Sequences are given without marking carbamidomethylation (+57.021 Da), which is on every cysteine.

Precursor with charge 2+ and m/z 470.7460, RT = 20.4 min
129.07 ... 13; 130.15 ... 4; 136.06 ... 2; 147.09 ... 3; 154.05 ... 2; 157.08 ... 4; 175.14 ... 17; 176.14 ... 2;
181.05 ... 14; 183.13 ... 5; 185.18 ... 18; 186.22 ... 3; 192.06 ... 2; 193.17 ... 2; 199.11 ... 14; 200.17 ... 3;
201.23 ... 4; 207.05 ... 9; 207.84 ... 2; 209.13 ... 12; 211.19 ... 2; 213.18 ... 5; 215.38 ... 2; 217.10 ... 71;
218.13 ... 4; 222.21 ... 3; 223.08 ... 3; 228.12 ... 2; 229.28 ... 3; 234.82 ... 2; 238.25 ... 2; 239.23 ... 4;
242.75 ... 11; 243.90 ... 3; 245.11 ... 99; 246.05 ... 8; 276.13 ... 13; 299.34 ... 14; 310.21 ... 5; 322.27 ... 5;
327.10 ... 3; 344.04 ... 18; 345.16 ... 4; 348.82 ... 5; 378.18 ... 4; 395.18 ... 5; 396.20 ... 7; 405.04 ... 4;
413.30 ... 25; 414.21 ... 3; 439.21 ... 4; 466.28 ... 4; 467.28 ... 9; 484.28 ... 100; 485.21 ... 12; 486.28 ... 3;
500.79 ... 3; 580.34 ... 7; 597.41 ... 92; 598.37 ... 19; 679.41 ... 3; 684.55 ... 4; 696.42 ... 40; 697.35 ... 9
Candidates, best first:
  DEVIAHTR (high, 99%)
Modified residues: none | Formula: C39H65N13O14 | Theoretical neutral mass: 939.4774 Da | Error: +0.1 ppm | Intensity explained: 75%
Fragment matches: y1 at 175.14; y2 at 276.13; y3 at 413.30; y4 at 484.28; y4(2+) at 242.75; y5 at 597.41; y5(2+) at 299.34; y6 at 696.42; b2 at 245.11; b3 at 344.04; y1-H2O at 157.08; y3-H2O at 395.18; y3-NH3 at 396.20; y4-H2O at 466.28; y4-NH3 at 467.28; y5-NH3 at 580.34; y6-NH3 at 679.41; b4-H2O at 439.21; a2 at 217.10; y3 isotope at 414.21; y4 isotope at 485.21; y5 isotope at 598.37; y6 isotope at 697.35

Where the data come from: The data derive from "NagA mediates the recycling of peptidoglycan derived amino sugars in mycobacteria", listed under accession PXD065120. The specimen is from Mycolicibacterium smegmatis. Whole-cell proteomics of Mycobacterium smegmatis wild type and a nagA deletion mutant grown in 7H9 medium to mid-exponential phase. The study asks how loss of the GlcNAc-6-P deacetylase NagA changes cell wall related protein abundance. Conditions of this sample: material: whole cells; medium: Middlebrook 7H9; time: mid-exponential phase (OD600 0.8); genotype: nagA deletion mutant. Proteolysis was carried out with trypsin. The instrument used was Orbitrap Fusion. Fragment tolerance: 0.5 m/z.